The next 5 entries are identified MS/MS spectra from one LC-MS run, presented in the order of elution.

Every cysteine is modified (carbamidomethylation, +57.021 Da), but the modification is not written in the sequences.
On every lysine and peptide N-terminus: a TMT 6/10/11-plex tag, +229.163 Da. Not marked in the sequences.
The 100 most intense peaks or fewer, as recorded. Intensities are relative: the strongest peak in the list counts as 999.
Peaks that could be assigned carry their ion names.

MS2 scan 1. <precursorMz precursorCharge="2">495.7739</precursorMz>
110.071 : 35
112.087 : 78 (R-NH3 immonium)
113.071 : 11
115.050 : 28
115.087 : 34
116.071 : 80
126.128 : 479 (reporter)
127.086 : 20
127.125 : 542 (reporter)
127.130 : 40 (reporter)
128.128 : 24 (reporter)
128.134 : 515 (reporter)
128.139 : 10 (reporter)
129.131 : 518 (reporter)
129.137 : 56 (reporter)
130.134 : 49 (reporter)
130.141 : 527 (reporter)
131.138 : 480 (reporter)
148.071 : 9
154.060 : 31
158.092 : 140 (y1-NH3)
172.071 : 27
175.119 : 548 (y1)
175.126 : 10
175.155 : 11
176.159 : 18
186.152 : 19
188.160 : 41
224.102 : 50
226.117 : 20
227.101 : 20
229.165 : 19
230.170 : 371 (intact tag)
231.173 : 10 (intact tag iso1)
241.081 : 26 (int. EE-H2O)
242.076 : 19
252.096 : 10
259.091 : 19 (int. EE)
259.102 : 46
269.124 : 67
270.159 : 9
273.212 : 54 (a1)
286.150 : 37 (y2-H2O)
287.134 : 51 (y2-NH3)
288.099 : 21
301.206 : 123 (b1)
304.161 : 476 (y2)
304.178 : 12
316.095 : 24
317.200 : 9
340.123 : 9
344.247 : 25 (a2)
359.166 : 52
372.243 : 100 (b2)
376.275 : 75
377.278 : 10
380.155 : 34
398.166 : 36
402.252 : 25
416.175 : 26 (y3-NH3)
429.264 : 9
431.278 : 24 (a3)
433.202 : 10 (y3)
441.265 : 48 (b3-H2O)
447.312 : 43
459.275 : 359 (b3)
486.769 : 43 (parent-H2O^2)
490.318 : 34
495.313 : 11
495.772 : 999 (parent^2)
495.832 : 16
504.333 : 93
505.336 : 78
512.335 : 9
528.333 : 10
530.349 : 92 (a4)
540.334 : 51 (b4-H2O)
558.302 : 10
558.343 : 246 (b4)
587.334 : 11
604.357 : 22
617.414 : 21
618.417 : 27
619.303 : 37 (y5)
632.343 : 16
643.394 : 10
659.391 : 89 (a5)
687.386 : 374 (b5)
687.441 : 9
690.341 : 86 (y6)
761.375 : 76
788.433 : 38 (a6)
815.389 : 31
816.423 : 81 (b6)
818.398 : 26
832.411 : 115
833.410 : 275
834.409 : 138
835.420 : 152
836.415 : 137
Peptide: AASVEER, 0.99

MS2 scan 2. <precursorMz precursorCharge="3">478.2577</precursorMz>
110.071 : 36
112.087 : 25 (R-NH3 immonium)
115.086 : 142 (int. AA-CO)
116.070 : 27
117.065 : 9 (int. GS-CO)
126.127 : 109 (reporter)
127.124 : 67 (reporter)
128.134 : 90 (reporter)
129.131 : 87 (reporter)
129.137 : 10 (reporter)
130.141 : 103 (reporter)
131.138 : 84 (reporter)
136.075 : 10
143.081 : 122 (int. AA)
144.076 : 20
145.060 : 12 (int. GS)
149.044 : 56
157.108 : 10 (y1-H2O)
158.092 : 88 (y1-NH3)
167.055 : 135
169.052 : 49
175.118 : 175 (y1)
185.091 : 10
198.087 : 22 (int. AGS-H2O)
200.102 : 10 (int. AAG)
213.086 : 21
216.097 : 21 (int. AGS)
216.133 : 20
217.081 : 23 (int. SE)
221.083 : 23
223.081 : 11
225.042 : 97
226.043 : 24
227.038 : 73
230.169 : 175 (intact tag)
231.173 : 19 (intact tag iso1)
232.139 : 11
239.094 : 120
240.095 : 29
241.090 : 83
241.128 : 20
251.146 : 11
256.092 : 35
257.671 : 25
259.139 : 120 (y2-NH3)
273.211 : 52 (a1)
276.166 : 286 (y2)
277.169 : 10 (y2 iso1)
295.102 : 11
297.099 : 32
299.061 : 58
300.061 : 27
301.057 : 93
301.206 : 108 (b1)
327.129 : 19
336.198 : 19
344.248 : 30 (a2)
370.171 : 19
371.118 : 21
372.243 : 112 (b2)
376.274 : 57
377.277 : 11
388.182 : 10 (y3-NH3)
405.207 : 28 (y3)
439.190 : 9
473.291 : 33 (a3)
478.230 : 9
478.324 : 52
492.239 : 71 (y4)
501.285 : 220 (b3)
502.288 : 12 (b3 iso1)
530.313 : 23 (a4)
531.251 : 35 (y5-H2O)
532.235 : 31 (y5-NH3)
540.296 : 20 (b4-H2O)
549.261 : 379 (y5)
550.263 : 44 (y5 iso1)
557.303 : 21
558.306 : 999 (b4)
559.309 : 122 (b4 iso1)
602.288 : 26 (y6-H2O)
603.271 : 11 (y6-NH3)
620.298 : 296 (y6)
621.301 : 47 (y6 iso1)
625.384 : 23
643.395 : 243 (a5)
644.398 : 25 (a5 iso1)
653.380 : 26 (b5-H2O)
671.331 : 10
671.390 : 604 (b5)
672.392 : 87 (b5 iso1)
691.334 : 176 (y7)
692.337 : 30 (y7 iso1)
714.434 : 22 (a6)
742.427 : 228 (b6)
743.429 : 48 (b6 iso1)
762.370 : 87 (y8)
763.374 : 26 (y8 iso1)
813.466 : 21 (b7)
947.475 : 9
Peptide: AAEGLAAAGSETR, 0.99

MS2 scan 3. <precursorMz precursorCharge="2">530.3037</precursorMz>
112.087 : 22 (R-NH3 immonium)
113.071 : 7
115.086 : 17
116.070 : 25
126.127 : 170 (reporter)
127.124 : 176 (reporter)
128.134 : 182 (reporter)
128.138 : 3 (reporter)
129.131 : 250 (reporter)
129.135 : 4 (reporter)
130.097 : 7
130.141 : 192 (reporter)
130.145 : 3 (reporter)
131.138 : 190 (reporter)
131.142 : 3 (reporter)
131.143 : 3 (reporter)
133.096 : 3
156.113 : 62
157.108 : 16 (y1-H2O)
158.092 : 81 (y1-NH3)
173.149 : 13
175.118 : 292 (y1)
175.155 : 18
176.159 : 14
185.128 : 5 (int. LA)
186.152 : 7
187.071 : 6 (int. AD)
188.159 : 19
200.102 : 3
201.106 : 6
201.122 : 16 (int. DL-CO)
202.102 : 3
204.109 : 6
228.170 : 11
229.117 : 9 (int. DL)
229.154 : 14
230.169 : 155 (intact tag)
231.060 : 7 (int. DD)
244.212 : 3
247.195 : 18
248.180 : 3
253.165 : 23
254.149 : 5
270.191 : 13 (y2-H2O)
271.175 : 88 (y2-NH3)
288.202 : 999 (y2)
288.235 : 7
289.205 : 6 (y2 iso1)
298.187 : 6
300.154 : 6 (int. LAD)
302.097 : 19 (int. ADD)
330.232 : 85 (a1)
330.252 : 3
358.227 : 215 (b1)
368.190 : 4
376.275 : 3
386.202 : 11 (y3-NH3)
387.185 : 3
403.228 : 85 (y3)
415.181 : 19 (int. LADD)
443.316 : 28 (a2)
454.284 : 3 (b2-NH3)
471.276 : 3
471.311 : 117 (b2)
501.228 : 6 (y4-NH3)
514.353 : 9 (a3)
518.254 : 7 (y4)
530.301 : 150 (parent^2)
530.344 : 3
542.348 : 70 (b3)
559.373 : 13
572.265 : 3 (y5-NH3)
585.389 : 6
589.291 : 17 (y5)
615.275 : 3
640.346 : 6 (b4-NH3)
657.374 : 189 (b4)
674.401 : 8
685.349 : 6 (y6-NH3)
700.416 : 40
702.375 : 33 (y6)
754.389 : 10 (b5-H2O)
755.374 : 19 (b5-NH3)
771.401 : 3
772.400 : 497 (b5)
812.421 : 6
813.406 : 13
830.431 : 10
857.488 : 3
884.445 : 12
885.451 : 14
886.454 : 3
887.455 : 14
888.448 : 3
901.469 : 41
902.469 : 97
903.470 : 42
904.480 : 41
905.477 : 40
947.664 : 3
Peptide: QLADDLR, 0.99

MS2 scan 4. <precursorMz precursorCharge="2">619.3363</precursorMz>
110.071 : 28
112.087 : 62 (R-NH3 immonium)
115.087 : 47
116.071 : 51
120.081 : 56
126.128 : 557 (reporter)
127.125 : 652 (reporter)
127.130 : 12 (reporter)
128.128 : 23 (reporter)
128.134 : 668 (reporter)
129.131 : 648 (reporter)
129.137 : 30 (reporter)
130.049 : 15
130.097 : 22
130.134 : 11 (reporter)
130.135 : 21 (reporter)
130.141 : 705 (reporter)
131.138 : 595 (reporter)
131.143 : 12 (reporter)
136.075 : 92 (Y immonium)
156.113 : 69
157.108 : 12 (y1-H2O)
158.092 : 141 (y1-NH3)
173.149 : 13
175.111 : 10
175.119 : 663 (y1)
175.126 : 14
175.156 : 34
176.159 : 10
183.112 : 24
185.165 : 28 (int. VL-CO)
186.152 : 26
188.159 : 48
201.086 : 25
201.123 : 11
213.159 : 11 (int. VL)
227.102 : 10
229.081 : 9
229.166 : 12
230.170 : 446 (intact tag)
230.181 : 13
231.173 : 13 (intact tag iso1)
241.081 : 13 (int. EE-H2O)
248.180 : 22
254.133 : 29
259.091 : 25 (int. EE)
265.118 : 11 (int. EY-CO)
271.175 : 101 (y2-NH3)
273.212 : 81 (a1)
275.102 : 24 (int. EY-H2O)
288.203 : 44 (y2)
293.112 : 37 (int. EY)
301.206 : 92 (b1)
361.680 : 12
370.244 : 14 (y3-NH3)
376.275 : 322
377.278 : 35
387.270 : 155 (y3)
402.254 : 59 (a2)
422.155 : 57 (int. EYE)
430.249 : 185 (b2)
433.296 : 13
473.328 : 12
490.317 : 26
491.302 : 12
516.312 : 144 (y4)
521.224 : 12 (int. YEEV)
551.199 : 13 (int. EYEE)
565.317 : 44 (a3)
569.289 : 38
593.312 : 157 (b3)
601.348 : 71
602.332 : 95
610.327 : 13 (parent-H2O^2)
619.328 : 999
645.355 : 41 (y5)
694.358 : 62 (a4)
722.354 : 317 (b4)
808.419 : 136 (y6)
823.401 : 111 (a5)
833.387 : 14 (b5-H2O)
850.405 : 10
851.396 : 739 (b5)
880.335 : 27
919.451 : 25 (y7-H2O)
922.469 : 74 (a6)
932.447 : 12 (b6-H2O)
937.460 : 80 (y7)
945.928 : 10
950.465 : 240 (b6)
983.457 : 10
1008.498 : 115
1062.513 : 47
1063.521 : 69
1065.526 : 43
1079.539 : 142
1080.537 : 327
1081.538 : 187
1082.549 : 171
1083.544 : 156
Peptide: AEYEEVLR, 0.99

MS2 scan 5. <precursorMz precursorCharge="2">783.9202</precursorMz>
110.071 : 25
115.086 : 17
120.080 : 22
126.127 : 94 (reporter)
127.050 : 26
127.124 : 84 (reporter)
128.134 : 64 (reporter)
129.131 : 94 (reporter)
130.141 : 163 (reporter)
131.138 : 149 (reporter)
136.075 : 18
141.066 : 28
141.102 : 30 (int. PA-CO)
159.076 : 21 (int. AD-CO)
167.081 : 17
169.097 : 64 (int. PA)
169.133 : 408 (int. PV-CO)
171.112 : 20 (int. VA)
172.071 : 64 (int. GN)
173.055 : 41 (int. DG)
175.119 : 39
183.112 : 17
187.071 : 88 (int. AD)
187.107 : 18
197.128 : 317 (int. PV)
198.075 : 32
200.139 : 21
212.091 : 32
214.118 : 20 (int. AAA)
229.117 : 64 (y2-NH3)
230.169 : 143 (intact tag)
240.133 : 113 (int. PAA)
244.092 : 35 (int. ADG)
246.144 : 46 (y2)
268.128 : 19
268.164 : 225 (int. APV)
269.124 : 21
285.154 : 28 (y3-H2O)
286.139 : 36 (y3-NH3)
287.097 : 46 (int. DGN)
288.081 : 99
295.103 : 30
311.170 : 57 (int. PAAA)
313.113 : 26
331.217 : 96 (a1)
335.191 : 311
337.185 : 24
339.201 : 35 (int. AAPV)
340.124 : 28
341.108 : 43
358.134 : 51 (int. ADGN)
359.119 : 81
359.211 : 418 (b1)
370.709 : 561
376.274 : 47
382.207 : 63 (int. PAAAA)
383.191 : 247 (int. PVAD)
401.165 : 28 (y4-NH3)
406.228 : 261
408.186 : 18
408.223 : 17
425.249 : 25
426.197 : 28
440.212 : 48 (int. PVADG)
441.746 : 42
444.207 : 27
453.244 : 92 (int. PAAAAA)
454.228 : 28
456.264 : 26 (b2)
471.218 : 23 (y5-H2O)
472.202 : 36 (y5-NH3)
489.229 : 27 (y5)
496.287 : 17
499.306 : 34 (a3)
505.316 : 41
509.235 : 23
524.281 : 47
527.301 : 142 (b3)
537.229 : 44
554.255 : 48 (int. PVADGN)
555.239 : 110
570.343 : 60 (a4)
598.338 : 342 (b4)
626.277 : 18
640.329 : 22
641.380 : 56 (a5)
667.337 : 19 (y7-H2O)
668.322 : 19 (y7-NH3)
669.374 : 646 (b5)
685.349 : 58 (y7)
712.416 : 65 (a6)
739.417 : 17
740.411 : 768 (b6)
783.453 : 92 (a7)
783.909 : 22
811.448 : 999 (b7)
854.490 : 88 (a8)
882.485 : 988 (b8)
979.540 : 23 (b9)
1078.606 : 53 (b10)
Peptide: EPAAAAAAPVADGNL, 0.99

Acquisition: Sampled organism(s): Chlamydomonas reinhardtii. Sample details: method: TMT 6-plex, Q Exactive Plus. The digesting enzyme was trypsin. Fragment ions were generated by HCD.